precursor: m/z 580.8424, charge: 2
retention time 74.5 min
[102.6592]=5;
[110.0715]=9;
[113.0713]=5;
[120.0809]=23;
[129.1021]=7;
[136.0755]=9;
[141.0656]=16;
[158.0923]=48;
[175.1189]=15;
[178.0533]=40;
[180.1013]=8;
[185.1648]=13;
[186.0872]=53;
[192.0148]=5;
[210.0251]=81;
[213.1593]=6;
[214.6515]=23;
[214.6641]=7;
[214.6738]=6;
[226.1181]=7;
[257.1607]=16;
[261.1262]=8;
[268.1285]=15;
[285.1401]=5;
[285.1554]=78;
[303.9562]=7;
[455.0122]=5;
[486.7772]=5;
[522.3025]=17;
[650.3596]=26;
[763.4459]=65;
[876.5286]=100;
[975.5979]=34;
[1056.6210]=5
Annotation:
  175.1189 y1
  522.3025 y4
  650.3596 y5
  763.4459 y6
  876.5286 y7
  975.5979 y8
  186.0872 b2
  285.1554 b3
  268.1285 b3-NH3
  158.0923 a2
  257.1607 a3
  185.1648 internal VI-CO
  213.1593 internal VI
  120.0809 F immonium
Proposed peptides:
1. NAVIIQSFIR (secure)
Modifications: none; Molecular formula: C53H89N15O14; Theoretical neutral mass: 1159.6713 Da; Error: -0.9 ppm; Share of listed intensity explained: 66%; From protein: Ubiquitin-protein ligase E3C (Ube3c, Q80U95); Species: Mus musculus; Neutral mass: 1159.670 Da

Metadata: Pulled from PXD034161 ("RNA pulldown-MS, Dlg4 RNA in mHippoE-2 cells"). The biological material was derived from Mus musculus. The peptides come from proteins digested with trypsin. The spectra were recorded on Q Exactive HF.